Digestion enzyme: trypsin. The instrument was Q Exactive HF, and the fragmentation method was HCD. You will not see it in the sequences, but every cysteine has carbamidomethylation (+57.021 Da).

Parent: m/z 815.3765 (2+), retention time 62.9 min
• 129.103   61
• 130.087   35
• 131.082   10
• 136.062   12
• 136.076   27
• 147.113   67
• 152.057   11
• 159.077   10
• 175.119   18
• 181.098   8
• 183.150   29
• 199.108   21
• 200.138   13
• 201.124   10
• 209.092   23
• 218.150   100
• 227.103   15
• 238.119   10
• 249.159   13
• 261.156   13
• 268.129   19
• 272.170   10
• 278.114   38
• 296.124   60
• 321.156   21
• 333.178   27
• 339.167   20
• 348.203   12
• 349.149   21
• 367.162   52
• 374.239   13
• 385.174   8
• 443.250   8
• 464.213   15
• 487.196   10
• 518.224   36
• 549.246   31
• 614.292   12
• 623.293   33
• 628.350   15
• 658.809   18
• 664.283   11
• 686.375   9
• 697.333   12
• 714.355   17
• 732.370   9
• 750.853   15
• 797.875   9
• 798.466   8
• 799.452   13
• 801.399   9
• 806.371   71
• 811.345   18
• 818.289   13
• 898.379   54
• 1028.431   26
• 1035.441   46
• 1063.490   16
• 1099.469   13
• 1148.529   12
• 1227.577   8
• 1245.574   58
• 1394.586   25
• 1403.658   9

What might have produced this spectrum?
EPSAPLHSFDSEDAK
Confidence: secure, 99%

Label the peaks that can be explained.
129.103 is y1-H2O+, 130.087 is y1-NH3+, 131.082 is internal SA-CO, 147.113 is y1+, 159.077 is internal SA, 199.108 is a2+, 200.138 is y2-H2O+, 201.124 is y2-NH3+, 209.092 is b2-H2O+, 218.150 is y2+, 227.103 is b2+, 296.124 is b3-H2O+, 333.178 is y3+, 348.203 is internal PLH, 367.162 is b4-H2O+, 385.174 is b4+, 464.213 is b5-H2O+, 487.196 is internal HSFD, 518.224 is y9++, 549.246 is y5+, 614.292 is y11-H2O++, 623.293 is y11++, 658.809 is y12++, 664.283 is y6+, 697.333 is internal PLHSFD, 714.355 is b7-H2O+, 732.370 is b7+, 750.853 is y14++, 801.399 is b8-H2O+, 806.371 is p-H2O++, 811.345 is y7+, 898.379 is y8+, 1035.441 is y9+, 1063.490 is b10-H2O+, 1148.529 is y10+, 1227.577 is y11-H2O+, 1245.574 is y11+, 1394.586 is b13-H2O+, 1403.658 is y13+

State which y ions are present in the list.
y1, y2, y3, y5, y6, y7, y8, y9, y10, y11, y12, y13 and y14.

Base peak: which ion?
The peak at m/z 218.150 is y2+: the last 2 residues (AK), charge 1+.

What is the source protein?
Mitochondrial Ribosomal Protein, Small (mrps-30, O61818, Caenorhabditis elegans), residues 299 to 313.